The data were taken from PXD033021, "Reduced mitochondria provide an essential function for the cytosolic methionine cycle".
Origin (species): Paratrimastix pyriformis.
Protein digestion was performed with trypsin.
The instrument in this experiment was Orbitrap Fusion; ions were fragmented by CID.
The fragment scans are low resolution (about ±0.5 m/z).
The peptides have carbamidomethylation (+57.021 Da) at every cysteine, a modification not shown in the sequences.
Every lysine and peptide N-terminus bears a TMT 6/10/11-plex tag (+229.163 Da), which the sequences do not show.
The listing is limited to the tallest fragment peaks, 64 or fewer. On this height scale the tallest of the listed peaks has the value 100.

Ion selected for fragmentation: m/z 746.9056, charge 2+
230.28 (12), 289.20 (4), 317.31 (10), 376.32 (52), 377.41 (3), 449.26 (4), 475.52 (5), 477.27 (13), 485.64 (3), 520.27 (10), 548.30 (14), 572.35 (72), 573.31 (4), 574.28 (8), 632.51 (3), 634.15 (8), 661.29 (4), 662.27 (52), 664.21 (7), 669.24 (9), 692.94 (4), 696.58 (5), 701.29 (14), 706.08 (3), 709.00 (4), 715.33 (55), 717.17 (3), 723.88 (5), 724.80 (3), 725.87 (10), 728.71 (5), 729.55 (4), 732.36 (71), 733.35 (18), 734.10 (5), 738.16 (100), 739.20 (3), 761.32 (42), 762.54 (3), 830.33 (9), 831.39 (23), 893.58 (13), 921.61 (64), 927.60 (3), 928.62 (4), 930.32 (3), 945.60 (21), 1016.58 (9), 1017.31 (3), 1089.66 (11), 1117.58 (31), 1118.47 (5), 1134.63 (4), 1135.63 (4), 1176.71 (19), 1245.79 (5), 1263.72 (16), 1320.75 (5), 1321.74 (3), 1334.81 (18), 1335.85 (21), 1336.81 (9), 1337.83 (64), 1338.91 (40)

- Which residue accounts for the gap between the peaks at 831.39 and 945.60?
  Subtraction gives 114.21, which matches the residue mass of asparagine (N) (114.04).

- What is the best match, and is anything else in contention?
  SCANVCPVK (99%)

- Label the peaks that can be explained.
  738.16 precursor-H2O²⁺
572.35 y3
732.36 y4
921.61 b6
376.32 y1
662.27 b4
761.32 b5
1117.58 b8
831.39 y5
945.60 y6
1176.71 y8
733.35 y4 isotope
548.30 b3
477.27 b2
1089.66 a8
520.27 a3
317.31 b1
1016.58 y7
475.52 y2
1118.47 b8 isotope
289.20 a1
449.26 a2
928.62 y6-NH3
573.31 y3 isotope
927.60 y6-H2O
377.41 y1 isotope

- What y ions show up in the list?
  y1, y2, y3, y4, y5, y6, y7 and y8.

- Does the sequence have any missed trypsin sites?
  Count: 0.

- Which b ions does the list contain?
  b1, b2, b3, b4, b5, b6 and b8.

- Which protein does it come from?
  pyruvate dehydrogenase (NADP(+)) (B0F472), residues 755 to 763 (not unique: other genes encoding it, 1).